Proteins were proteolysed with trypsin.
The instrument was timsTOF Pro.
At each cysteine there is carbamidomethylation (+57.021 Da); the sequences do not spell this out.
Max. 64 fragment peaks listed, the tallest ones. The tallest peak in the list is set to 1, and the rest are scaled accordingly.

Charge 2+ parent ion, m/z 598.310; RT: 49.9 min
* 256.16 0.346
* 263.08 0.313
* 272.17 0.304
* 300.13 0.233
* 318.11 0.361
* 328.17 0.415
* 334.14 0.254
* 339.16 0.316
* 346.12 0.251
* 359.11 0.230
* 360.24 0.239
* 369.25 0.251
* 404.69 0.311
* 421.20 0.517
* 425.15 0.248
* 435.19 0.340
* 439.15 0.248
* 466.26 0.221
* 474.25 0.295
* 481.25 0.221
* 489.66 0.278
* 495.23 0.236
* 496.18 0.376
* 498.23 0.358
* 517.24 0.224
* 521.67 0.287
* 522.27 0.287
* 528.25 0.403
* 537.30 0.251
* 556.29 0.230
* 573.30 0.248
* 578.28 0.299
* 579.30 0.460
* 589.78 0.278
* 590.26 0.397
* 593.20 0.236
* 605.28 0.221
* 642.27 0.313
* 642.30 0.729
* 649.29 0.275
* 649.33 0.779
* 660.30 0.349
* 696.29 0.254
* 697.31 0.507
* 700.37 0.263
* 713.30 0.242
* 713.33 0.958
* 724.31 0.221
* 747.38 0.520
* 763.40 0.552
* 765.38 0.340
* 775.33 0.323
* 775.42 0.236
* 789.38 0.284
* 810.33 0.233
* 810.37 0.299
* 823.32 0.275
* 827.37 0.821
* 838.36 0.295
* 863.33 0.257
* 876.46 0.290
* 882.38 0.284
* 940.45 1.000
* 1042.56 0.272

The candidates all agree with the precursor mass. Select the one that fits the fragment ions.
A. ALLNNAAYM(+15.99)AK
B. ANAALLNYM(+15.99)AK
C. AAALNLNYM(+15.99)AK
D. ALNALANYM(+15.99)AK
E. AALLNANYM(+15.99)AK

Answer: E

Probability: 0.99
Identified fragments: b3 (256.16), internal NAN (300.13), b4 (369.25), b5-NH3 (466.26), internal ANYM(+15.99) (496.18), y4 (528.25), b6-NH3 (537.30), y5 (642.30), y6-CH4SO (649.33), y6-NH3 (696.29), y6 (713.33), y7-NH3 (810.33), y7 (827.37), y8 (940.45)